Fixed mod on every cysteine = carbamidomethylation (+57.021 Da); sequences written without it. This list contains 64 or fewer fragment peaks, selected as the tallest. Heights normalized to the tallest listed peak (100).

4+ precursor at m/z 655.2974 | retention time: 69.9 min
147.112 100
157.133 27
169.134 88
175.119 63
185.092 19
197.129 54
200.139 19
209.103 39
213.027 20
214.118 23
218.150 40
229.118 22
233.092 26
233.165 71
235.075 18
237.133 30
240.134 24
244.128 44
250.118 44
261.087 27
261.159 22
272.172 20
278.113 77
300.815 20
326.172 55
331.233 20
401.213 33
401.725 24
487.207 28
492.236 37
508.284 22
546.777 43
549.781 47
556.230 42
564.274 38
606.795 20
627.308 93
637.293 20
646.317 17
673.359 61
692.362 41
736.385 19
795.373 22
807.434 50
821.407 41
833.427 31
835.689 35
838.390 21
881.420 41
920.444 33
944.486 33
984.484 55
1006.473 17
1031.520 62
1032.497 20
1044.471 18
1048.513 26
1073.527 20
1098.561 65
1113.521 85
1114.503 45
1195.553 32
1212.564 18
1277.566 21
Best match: IN(deam)KECCHGDLLECADDRAELAK
Confidence in the match: favoured, 80%
Close rivals: something unlisted, outside chance, 20%
Neutral mass: 2617.160 Da
Annotation:
147.112 100 y(1)
157.133 27 ?
169.134 88 ?
175.119 63 ?
185.092 19 ?
197.129 54 ?
200.139 19 y(2)-H2O
209.103 39 ?
213.027 20 ?
214.118 23 ?
218.150 40 y(2)
229.118 22 b(2)
233.092 26 ?
233.165 71 ?
235.075 18 ?
237.133 30 ?
240.134 24 ?
244.128 44 ?
250.118 44 ?
261.087 27 ?
261.159 22 ?
272.172 20 ?
278.113 77 ?
300.815 20 ?
326.172 55 ?
331.233 20 y(3)
401.213 33 ?
401.725 24 y(7)^2+
487.207 28 ?
492.236 37 ?
508.284 22 ?
546.777 43 ?
549.781 47 ?
556.230 42 ?
564.274 38 ?
606.795 20 ?
627.308 93 ?
637.293 20 ?
646.317 17 ?
673.359 61 ?
692.362 41 ?
736.385 19 ?
795.373 22 ?
807.434 50 ?
821.407 41 ?
833.427 31 ?
835.689 35 y(21)^3+
838.390 21 y(15)^2+
881.420 41 ?
920.444 33 ?
944.486 33 ?
984.484 55 ?
1006.473 17 ?
1031.520 62 ?
1032.497 20 ?
1044.471 18 ?
1048.513 26 ?
1073.527 20 ?
1098.561 65 ?
1113.521 85 ?
1114.503 45 ?
1195.553 32 y(20)^2+
1212.564 18 ?
1277.566 21 y(11)

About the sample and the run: Source organism: Rattus norvegicus. Recorded for this sample: strain: Sprague-Dawley; material: liver; treatment: disulfiram; dose: 100 mg/kg body weight; medium: standard diet; time: 12 weeks. For digestion, trypsin was used. Fragmentation was carried out by HCD, with Q Exactive as the instrument.